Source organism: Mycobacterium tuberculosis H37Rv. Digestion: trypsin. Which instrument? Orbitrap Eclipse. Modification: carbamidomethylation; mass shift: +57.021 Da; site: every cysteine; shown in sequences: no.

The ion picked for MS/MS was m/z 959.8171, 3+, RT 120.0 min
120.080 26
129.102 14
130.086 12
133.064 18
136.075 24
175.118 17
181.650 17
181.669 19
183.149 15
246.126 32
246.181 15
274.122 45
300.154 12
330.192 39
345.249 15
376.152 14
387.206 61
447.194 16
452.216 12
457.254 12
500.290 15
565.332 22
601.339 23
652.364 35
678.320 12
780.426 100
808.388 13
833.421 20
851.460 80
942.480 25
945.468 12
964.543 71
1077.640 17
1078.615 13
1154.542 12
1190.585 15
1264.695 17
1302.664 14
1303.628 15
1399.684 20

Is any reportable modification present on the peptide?
Yes, the peptide carries oxidation on M13.

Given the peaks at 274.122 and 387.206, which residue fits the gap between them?
A gap of 113.084 fits leucine or isoleucine (L/I), residue mass 113.084.

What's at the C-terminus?
Lysine (K).

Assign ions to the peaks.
[(129.102, "y1-H2O"), (130.086, "y1-NH3"), (136.075, "Imm-Y"), (246.126, "a2"), (246.181, "y2"), (274.122, "b2"), (300.154, "internal LDA"), (345.249, "y3"), (376.152, "internal M(+15.99)LD"), (387.206, "b3"), (447.194, "internal AM(+15.99)LD"), (500.290, "b4"), (565.332, "y5"), (601.339, "b5"), (652.364, "y6"), (780.426, "y8"), (833.421, "b7-H2O"), (851.460, "y9"), (964.543, "y10"), (1077.640, "y11"), (1154.542, "b10"), (1302.664, "y25(2+)")]

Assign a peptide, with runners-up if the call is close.
1) CLILTSYTSDEAM(+15.99)LDAILAGASGYVVK - confident, 99%

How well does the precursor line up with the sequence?
The computed m/z is 959.8135; the error is therefore +3.7 ppm.

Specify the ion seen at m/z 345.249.
At m/z 345.249: y3, corresponding to the last 3 residues (VVK), charge 1+.

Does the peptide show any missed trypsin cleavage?
No, none.